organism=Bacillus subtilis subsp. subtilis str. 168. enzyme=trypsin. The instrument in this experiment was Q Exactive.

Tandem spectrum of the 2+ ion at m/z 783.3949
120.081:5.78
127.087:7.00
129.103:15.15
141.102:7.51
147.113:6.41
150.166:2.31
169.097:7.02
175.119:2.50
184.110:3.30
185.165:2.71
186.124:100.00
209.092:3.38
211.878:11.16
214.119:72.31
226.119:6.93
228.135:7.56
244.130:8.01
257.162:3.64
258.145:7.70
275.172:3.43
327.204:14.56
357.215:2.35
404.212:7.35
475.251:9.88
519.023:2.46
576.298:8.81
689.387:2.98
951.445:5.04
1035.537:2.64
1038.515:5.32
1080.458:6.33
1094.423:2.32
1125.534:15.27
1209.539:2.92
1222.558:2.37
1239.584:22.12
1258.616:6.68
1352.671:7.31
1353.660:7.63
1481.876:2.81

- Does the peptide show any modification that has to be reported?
  No modifications to list.

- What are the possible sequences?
  1. NVINSSDFLTAEQK, 0.99

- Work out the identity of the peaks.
  186.124 a2
214.119 b2
1239.584 y11
1125.534 y10
129.103 y1-H2O
327.204 b3
475.251 y4
576.298 y5
258.145 y2-NH3
228.135 internal IN
404.212 y3
1352.671 y12
147.113 y1
120.081 F immonium
1038.515 y9
257.162 y2-H2O
275.172 y2
689.387 y6
1222.558 y11-NH3

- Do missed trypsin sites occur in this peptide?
  No missed sites.

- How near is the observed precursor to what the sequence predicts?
  Error +1.2 ppm vs. calculated m/z 783.3939.

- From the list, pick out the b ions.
  b2 and b3.